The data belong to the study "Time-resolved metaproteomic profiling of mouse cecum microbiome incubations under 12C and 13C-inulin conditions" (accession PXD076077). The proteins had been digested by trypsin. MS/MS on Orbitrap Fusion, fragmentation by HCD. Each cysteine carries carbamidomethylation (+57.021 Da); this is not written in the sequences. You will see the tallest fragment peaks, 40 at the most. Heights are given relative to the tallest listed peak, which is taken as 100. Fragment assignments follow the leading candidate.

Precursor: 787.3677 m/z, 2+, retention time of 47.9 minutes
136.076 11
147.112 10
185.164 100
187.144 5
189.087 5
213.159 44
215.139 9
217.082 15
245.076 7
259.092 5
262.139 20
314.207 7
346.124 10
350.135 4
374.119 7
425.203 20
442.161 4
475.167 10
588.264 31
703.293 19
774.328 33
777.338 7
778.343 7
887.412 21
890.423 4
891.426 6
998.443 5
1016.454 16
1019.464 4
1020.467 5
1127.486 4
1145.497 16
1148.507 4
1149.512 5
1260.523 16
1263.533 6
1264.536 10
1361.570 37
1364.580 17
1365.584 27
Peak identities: 147.112: y(1)+ +K, 262.139: y(2)+ +D, 425.203: y(3)+ +Y, 588.264: y(4)+ +Y, 703.293: y(5)+ +D, 774.328: y(6)+ +A, 887.412: y(7)+ +L, 1016.454: y(8)+ +E, 1145.497: y(9)+ +E, 1260.523: y(10)+ +D, 1361.570: y(11)+ +T, 213.159: b(2)+ +VL, 314.207: b(3)+ +T, 998.443: y(8)-H2O+, 1127.486: y(9)-H2O+, 185.164: a(2)+, 187.144: int(LT-CO), 189.087: int(TD-CO), 215.139: int(LT), 217.082: int(TD), 245.076: int(DE), 259.092: int(EE), 346.124: int(TDE), 350.135: int(ADY), 374.119: int(DEE), 442.161: int(DYY), 475.167: int(TDEE), 136.076: imm Y
Peptide candidates:
- VLTDEELADYYDK [0.99]
Modified residues: none; Chemical formula: C70H104N14O27; Share of listed intensity explained: 83%; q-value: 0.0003; Precursor neutral mass: 1572.721 Da